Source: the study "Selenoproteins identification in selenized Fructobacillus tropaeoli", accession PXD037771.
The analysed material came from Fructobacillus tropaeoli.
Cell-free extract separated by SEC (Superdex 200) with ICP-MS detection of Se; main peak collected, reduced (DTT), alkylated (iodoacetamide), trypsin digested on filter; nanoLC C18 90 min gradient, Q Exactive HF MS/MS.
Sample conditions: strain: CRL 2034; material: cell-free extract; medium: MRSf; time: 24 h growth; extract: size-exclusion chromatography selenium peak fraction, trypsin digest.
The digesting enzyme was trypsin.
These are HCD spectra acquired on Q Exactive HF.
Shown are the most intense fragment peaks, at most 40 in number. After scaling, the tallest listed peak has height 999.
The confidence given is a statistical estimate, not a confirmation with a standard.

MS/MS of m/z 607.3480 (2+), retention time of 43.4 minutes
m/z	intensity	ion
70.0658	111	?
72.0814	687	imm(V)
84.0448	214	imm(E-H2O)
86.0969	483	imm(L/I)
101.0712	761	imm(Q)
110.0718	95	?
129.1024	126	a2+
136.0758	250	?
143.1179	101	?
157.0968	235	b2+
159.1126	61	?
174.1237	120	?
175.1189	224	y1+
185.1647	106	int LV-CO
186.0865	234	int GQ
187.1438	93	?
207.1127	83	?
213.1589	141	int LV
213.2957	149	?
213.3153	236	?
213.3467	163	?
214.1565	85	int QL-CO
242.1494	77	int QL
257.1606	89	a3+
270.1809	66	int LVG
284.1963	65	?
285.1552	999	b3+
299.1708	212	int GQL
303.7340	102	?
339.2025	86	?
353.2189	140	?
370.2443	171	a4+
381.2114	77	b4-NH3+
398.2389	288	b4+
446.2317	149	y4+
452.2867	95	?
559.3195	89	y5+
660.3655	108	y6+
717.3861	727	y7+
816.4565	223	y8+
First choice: VGQLVGTIAAER
Conf.: firm, 99%
Could also be: none
Formula: C52H92N16O17
Precursor mass error: -1.0 ppm
Explained intensity: 77%
Backbone bonds with an ion: 8 of 11
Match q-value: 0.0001
Neutral mass: 1212.681 Da
Order not shown by the fragments: V1-G2, A9-E11